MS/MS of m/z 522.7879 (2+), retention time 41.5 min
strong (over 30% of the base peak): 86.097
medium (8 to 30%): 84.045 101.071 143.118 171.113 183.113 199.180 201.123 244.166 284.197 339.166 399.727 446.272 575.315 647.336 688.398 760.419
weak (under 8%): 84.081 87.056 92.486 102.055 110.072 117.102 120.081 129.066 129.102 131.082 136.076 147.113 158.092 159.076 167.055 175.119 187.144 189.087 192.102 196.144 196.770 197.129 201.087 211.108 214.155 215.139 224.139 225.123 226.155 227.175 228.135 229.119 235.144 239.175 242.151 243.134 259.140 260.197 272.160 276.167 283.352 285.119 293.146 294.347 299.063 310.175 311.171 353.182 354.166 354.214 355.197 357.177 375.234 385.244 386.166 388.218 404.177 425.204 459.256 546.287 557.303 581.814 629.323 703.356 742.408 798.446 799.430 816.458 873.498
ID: EVQIEAVTR (very high, 99%)
Intensity explained: 62%
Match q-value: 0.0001
Stretches of unproven order: E1-V2
Labelled peaks: 175.119 [y_1 +R] | 276.167 [y_2 +T] | 375.234 [y_3 +V] | 446.272 [y_4 +A] | 575.315 [y_5 +E] | 688.398 [y_6 +I] | 816.458 [y_7 +Q] | 229.119 [b_2 +EV] | 357.177 [b_3 +Q] | 158.092 [y_1-17] | 259.140 [y_2-17] | 557.303 [y_5-18] | 798.446 [y_7-18] | 799.430 [y_7-17] | 399.727 [y_7-18(2+)] | 211.108 [b_2-18] | 339.166 [b_3-18] | 102.055 [a_1] | 201.123 [a_2] | 143.118 [internal AV-28] | 171.113 [internal AV] | 201.087 [internal EA] | 214.155 [internal QI-28] | 215.139 [internal IE-28] | 225.123 [internal IE-18] | 228.135 [internal VQ] | 242.151 [internal QI] | 243.134 [internal IE] | 272.160 [internal AVT] | 84.045 [imm. E-18] | 86.097 [imm. L/I] | 101.071 [imm. Q]

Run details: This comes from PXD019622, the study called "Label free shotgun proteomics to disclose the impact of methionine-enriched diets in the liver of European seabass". The origin of the sample is Dicentrarchus labrax. Sample conditions: material: liver; time: 85 days of feeding. Enzymatic digestion was performed using trypsin. Spectra were acquired on Q Exactive.